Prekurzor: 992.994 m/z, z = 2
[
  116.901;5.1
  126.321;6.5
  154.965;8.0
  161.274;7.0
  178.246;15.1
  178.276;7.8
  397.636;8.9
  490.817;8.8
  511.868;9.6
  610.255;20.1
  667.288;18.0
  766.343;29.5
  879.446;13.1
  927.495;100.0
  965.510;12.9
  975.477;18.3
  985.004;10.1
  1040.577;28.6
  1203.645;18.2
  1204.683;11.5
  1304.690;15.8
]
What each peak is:
ion	m/z
y9	927.50
y10	1040.58
y11	1203.65
y12	1304.69
ID: FLM(ox)DGTTYLPSNGGIVQR
Estimated confidence: 60%
Competing matches: none found
Neutral mass: 1983.973 Da

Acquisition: Protein digestion was performed with trypsin. Fragmented using HCD.